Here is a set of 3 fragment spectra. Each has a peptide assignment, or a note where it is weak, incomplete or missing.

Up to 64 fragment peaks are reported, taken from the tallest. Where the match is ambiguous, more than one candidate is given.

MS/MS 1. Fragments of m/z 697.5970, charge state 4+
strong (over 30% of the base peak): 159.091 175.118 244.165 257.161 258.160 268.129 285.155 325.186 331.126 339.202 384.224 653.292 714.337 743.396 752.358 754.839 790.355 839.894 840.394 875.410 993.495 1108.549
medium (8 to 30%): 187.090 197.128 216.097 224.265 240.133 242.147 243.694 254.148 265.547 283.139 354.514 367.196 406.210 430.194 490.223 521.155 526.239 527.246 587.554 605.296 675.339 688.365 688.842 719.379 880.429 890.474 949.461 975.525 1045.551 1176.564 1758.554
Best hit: KEQVFSTYSDNQPGVLIQVYEGER at M+1 - fairly high, 90%
Fragment annotation: 175.118 (y1), 490.223 (y4), 653.292 (y5), 752.358 (y6), 880.429 (y7), 993.495 (y8), 719.379 (b6), 714.337 (b12 2+), 240.133 (b2-H2O), 527.246 (b9-NH3 2+)

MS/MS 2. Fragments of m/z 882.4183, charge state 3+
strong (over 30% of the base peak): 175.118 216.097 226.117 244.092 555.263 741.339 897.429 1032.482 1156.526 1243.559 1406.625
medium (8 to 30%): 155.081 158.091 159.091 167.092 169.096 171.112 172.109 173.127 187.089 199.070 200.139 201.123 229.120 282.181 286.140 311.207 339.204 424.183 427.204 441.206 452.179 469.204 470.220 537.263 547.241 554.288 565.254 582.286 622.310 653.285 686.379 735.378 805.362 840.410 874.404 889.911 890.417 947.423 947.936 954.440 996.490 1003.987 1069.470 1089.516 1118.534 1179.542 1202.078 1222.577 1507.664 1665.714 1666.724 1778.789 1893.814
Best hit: [Carbamidomethyl]-GEGPAIGIDLGTTYSC[Carbamidomethyl]VGVWQHDR - low, 40%; else GE[Carbamidomethyl]GPAIGIDLGTTYSC[Carbamidomethyl]VGVWQHDR - very low, 25%; else something unlisted - very low, 35%
Fragment annotation (top candidate): 175.118 (y1), 427.204 (y3), 555.263 (y4), 741.339 (y5), 840.410 (y6), 897.429 (y7), 996.490 (y8), 1156.526 (y9), 1243.559 (y10), 1406.625 (y11), 1507.664 (y12), 1665.714 (y14), 889.911 (y15 2+), 947.423 (y16 2+), 1032.482 (y18 2+), 244.092 (b2), 469.204 (b5), 582.286 (b6), 158.091 (y1-NH3), 216.097 (a2), 441.206 (a5), 554.288 (a6), 155.081 (internal-GP), 169.096 (internal-PA), 171.112 (internal-IG), 226.117 (internal-GPA), 282.181 (internal-PAI), 286.140 (internal-GID), 339.204 (internal-GPAI), 159.091 (Imm-W), 890.417 (y15 2+ iso1), 1666.724 (y14 iso1)

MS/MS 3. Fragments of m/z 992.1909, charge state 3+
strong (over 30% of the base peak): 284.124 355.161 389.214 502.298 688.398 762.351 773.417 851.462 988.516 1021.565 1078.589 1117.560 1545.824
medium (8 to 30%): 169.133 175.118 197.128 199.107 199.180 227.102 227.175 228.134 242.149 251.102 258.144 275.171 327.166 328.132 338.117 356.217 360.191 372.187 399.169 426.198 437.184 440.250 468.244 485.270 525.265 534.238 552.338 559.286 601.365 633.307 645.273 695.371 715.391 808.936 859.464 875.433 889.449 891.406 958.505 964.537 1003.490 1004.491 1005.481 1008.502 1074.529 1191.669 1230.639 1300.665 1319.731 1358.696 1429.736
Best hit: none found

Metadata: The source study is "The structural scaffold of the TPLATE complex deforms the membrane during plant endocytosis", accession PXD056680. Taxon: Arabidopsis thaliana. Purified TPLATE complex crosslinked with DSSO in solution, reduced, alkylated, Trypsin/LysC digested; nanoLC on 50 cm μPAC C18 column, Orbitrap Fusion Lumos data-dependent acquisition with stepped HCD. Protein cleavage by trypsin.